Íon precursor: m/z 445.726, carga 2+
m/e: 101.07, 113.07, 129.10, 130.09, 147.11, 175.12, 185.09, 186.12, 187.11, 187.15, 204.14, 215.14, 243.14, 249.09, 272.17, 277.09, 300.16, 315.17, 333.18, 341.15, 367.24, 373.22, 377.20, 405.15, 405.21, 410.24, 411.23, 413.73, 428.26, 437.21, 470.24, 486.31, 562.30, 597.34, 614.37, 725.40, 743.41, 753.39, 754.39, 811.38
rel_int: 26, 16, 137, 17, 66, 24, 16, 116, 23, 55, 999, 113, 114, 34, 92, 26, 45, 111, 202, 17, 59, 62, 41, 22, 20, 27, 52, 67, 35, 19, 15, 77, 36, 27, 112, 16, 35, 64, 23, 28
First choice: M(+15.99)EQLTPR (confident)
Modifications: oxidation on M1
Formula: C36H63N11O13S
Share of listed intensity explained: 21%
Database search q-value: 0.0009
Protein match: ATP-dependent protease ATPase subunit HslU (hslU, A0A8S0XZS8)
Location: 1-7
Observed mass: 889.437 Da
Order taken from the database: none
Fragment annotation:
immonium Q: 101.07
y1: 175.12
a2: 249.09
y2: 272.17
b2: 277.09
b3-CH4SO: 341.15
y3: 373.22
b3: 405.15
prec-CH4SO++: 413.73
prec-NH3++: 437.21
y4: 486.31
y5-NH3: 597.34
y5: 614.37
y6-H2O: 725.40
y6: 743.41

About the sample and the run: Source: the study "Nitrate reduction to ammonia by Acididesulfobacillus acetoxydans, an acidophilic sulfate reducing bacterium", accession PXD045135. Organism of origin: Acididesulfobacillus acetoxydans. Cells sonicated, proteins reduced, alkylated, captured by protein aggregation capture, trypsin digested, C8 cleanup; nanoLC EASY-nLC1000 C18 50 min gradient, Orbitrap Exploris 480 DDA, MaxQuant LFQ. Recorded for this sample: strain: DSM 29876; material: cells; medium: anoxic basal medium with glycerol and yeast extract; time: mid-exponential phase; treatment: nitrate as electron acceptor (20 mM nitrate). The proteins underwent trypsin digestion. Fragmentation was carried out by HCD, with Orbitrap Exploris 480 as the instrument.